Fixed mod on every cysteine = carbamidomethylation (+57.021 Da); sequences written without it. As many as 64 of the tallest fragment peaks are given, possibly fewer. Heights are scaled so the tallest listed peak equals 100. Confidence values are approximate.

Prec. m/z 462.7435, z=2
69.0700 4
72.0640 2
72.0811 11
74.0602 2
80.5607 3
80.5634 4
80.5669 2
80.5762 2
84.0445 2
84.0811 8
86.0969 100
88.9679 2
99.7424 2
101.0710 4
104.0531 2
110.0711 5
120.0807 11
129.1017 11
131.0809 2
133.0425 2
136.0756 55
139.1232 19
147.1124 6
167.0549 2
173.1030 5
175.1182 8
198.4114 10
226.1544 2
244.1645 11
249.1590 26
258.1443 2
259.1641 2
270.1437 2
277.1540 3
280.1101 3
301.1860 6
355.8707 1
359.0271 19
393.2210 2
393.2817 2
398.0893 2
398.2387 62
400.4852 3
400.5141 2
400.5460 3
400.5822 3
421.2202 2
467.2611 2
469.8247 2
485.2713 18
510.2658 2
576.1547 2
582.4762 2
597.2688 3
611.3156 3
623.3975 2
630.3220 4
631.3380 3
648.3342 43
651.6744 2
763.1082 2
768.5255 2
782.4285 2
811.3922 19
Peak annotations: 147.1124 = y1 +K, 244.1645 = y2 +P, 301.1860 = y3 +G, 398.2387 = y4 +P, 485.2713 = y5 +S, 648.3342 = y6 +Y, 811.3922 = y7 +Y, 277.1540 = b2 +IY, 129.1017 = y1-H2O, 226.1544 = y2-H2O, 467.2611 = y5-H2O, 630.3220 = y6-H2O, 249.1590 = a2, 84.0811 = immonium K-NH3, 86.0969 = immonium L/I, 136.0756 = immonium Y
Plausible peptides:
1. IYYSPGPK - 99%
Mods: none; Formula: C45H65N9O12; Precursor error: -3.0 ppm; Matched intensity: 68%; Backbone bonds with an ion: 7 of 7; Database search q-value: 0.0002; Neutral mass: 923.472 Da; Order taken from the database: none

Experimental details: The sample comes from Schistosoma mansoni. Conditions of this sample: material: esophageal fragment of adult worm; time: adult, 45 days after mouse infection. Proteolysis: trypsin. MS used: Q Exactive HF.